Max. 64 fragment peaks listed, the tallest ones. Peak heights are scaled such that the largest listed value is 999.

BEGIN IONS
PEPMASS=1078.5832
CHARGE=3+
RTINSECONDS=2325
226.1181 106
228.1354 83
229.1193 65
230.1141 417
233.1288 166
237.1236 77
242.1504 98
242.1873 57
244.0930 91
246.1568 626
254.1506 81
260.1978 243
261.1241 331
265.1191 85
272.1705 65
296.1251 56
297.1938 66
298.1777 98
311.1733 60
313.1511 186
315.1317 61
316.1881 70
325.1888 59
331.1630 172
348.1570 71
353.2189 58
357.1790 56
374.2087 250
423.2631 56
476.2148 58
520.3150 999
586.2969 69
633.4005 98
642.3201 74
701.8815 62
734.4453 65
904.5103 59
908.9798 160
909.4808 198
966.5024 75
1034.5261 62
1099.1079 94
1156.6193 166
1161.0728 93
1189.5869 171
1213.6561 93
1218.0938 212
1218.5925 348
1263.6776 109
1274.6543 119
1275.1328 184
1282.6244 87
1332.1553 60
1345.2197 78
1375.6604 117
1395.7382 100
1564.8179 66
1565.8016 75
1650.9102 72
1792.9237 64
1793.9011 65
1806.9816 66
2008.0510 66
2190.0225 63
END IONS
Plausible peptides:
  TITQTYTLDLNYGVTDRFGIQVTLPYLK, probability 0.90
Modifications: none
Error: +8.0 ppm
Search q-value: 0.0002
From protein: Transporter (NITMOv2_1616, A0A0K2GAS0)
Protein positions: 91-118
Interpreted peaks: {"520.3150": "y4", "374.2087": "int LPY", "260.1978": "y2", "313.1511": "int TQT-H2O", "331.1630": "int TQT", "1156.6193": "y20²⁺", "1263.6776": "y22²⁺", "1395.7382": "y24²⁺", "633.4005": "y5", "298.1777": "b3-H2O", "1099.1079": "y19²⁺", "1345.2197": "y23²⁺", "1565.8016": "b14-H2O", "1650.9102": "y14", "316.1881": "b3", "734.4453": "y6", "242.1873": "y2-H2O", "423.2631": "y3"}

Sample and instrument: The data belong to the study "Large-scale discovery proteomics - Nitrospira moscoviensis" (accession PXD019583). The sample was obtained from Nitrospira moscoviensis. Experimental condition: strain: M-1; genome: NZ_CP011801.1; material: cells; medium: NOB mineral salts medium with nitrite; setting: membrane bioreactor, steady state; extract: membrane protein fraction (DDM solubilised). Digestion: trypsin. The instrument in this experiment was Q Exactive.